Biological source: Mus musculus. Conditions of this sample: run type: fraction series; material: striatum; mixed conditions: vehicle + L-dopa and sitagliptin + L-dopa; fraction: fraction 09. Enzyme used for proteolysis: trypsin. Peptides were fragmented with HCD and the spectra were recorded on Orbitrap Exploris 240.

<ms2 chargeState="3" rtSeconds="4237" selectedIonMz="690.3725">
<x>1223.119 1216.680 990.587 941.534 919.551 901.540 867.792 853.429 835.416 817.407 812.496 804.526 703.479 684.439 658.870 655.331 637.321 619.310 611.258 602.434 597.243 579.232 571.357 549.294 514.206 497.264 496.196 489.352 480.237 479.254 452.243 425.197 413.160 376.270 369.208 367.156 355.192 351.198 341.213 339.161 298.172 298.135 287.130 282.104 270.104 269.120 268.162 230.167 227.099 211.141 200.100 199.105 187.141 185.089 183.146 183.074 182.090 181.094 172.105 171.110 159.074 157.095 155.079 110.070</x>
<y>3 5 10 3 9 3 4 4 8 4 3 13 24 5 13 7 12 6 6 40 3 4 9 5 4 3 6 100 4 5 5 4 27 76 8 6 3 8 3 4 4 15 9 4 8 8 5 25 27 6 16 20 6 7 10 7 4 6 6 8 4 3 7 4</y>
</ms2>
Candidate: QASPLGTPTPEADTTLLK(tmt), 99%
PTMs: a TMT 6/10/11-plex tag on K18; Precursor mass error: -14.4 ppm; Explained intensity: 84%; From protein: GTP-binding protein REM 2 (Rem2, Q8VEL9); Protein positions: 25-42; Observed mass: 2068.096 Da
Assignments: y(1) 376.270, y(2) 489.352, y(3) 602.434, y(4) 703.479, y(5) 804.526, y(6) 919.551, y(7) 990.587, y(9) 1216.680, b(2) 200.100, b(3) 287.130, b(5) 497.264, b(7) 655.331, b(9) 853.429, y(6)-H2O 901.540, b(2)-H2O 182.090, b(2)-NH3 183.074, b(3)-H2O 269.120, b(3)-NH3 270.104, b(4)-NH3 367.156, b(5)-H2O 479.254, b(5)-NH3 480.237, b(7)-H2O 637.321, b(9)-H2O 835.416, a(2) 172.105, int SP-CO 157.095, int AS 159.074, int LG 171.110, int TP-H2O 181.094, int PL-CO 183.146, int SP 185.089, int TP 199.105, int PL 211.141, int PE 227.099, int PLG 268.162, int PEA 298.135, int SPL 298.172, int SPLG 355.192, int ASPL 369.208, int PEAD 413.160, int PTPE 425.197, int PEADT 514.206, int PTPEAD 611.258, whole tag 230.167